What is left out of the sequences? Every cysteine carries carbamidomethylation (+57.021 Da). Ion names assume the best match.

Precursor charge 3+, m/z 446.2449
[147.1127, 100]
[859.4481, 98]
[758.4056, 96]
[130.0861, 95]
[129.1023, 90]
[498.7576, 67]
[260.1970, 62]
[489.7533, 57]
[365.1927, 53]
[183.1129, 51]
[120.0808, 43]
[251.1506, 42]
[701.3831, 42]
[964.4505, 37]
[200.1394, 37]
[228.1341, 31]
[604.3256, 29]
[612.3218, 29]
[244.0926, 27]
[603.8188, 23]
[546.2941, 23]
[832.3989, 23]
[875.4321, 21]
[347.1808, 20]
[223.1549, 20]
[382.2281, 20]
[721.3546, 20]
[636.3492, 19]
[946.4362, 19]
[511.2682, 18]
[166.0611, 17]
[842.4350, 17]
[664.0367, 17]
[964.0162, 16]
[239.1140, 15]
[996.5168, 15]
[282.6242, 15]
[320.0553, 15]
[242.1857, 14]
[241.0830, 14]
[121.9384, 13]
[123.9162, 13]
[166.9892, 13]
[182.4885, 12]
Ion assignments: {"y1": 147.11, "y2": 260.20, "y5": 604.33, "y6": 701.38, "y7": 758.41, "y8": 859.45, "y9": 996.52, "y9++": 498.76, "y11++": 612.32, "b2": 228.13, "b6": 636.35, "y1-H2O": 129.10, "y1-NH3": 130.09, "y2-H2O": 242.19, "y8-NH3": 842.44, "y9-H2O++": 489.75, "y10-H2O++": 546.29, "a2": 200.14, "internal LH-CO": 223.15, "internal HT": 239.11, "internal NE": 244.09, "internal LH": 251.15, "internal NLH": 365.19}
Possible peptides:
1) LNLHTGPTNEIK (confidence 99%)
Modifications: none | Formula: C58H97N17O19 | Calculated monoisotopic mass: 1335.7147 Da | Matched intensity: 71% | Bond coverage: 9 of 11 | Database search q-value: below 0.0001 | Organism: Trichoplusia ni | Residues the ladder does not order: T8-E10

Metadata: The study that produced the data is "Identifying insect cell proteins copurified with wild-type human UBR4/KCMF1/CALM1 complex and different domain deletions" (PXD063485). Organism: Trichoplusia ni. Sample details: strain: High Five cells; material: purified recombinant human UBR4/KCMF1/CALM1 complex with copurified insect proteins; extract: HisTrap affinity and size-exclusion purification. For digestion, trypsin was used. Acquisition: HCD on Orbitrap Exploris 480.